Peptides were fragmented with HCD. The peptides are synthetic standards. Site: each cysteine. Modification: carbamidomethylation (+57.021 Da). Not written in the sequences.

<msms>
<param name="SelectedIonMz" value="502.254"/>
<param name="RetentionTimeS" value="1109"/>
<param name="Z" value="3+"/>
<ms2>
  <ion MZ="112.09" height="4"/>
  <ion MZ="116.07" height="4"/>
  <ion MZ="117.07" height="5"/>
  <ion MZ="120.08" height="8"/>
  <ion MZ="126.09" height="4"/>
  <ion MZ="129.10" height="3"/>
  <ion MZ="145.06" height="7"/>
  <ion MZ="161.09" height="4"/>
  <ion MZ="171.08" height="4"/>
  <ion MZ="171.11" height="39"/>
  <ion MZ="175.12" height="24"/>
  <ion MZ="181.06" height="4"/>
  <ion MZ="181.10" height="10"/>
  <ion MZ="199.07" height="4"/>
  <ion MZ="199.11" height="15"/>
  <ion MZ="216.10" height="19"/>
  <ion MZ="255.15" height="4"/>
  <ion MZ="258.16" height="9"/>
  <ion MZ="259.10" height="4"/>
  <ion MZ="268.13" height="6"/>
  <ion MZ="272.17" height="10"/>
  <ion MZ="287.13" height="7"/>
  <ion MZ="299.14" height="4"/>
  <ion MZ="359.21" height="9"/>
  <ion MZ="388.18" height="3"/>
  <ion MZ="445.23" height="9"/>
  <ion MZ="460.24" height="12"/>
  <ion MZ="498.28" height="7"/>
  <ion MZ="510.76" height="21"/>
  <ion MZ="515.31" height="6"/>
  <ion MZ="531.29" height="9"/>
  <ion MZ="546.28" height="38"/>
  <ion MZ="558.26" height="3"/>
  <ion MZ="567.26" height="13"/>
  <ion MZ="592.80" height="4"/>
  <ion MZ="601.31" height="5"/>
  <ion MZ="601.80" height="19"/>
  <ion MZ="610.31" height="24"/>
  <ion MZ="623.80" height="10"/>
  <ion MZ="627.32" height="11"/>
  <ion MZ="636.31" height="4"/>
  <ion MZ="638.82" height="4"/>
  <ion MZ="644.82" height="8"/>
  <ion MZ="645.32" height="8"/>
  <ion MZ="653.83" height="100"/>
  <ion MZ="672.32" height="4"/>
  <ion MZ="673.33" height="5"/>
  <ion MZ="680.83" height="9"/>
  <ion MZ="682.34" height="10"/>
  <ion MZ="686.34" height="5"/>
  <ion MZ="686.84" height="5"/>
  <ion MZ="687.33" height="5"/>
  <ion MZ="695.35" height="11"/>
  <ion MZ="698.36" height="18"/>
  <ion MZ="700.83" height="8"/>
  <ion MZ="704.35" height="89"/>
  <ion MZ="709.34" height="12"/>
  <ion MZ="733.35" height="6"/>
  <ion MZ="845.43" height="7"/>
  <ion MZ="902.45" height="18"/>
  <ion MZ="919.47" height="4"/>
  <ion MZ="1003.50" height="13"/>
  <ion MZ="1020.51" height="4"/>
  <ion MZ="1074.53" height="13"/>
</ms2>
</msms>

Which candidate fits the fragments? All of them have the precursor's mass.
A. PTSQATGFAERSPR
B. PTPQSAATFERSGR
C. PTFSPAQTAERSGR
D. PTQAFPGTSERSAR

Option A. How many b and y ions match? 14 for A, 4 for B, 5 for C and 4 for D.

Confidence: 0.99
Peak assignments: 175.12 -> y_1+, 272.17 -> y_2+, 359.21 -> y_3+, 515.31 -> y_4+, 258.16 -> y_4++, 919.47 -> y_8+, 460.24 -> y_8++, 1020.51 -> y_9+, 510.76 -> y_9++, 546.28 -> y_10++, 610.31 -> y_11++, 653.83 -> y_12++, 704.35 -> y_13++, 199.11 -> b_2+, 255.15 -> y_2-NH3+, 498.28 -> y_4-NH3+, 627.32 -> y_5-NH3+, 698.36 -> y_6-NH3+, 845.43 -> y_7-NH3+, 902.45 -> y_8-NH3+, 1003.50 -> y_9-NH3+, 1074.53 -> y_10-NH3+, 601.31 -> y_11-H2O++, 601.80 -> y_11-NH3++, 644.82 -> y_12-H2O++, 645.32 -> y_12-NH3++, 695.35 -> y_13-H2O++, 181.10 -> b_2-H2O+, 268.13 -> b_3-H2O+, 171.11 -> a_2+, 216.10 -> internal-SQ, 287.13 -> internal-SQA, 388.18 -> internal-TSQA, 112.09 -> immonium R-NH3, 120.08 -> immonium F